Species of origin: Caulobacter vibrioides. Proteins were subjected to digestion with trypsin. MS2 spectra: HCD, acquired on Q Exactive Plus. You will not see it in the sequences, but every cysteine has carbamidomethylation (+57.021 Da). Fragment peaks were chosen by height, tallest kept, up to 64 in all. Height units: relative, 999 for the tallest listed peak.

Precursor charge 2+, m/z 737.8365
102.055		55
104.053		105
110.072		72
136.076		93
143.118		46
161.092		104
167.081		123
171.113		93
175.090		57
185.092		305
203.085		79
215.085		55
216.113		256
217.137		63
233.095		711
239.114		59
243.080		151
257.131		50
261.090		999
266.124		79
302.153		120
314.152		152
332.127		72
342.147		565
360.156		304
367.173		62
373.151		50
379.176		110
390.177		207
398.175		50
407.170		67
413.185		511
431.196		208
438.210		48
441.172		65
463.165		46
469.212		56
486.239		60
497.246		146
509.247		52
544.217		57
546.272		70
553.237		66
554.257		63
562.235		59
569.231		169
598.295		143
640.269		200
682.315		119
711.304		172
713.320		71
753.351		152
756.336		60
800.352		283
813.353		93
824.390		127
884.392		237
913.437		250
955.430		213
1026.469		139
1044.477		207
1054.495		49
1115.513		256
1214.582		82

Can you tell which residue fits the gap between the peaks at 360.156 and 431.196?
The residue mass of alanine (A) is 71.037, which matches the gap of 71.040.

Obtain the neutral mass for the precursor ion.
Take the m/z, subtract 1.00728, multiply what remains by 2, and you get 1473.658 Da.

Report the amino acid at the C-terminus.
Alanine (A)

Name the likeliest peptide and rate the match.
EMVAMLSDTHQAAA
Probability correct: 99%

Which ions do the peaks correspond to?
161.092: y2, 497.246: y5, 598.295: y6, 713.320: y7, 800.352: y8, 913.437: y9, 1044.477: y10, 1115.513: y11, 1214.582: y12, 261.090: b2, 360.156: b3, 431.196: b4, 562.235: b5, 1026.469: y10-H2O, 243.080: b2-H2O, 342.147: b3-H2O, 413.185: b4-H2O, 102.055: a1, 233.095: a2, 143.118: internal VA-CO, 171.113: internal VA, 175.090: internal AM-CO, 203.085: internal AM, 239.114: internal TH, 266.124: internal HQ, 302.153: internal MVA, 367.173: internal THQ, 438.210: internal THQA, 441.172: internal SDTH, 104.053: immonium M, 110.072: immonium H

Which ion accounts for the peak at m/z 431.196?
The peak at m/z 431.196 is b4: the first 4 residues (EMVA), charge 1+.

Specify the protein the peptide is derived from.
Soluble lytic murein transglycosylase SdpA (sdpA, A0A0H3C7P1), residues 224 to 237.

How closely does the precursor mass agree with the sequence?
Calculated m/z: 737.8369; error: -0.5 ppm.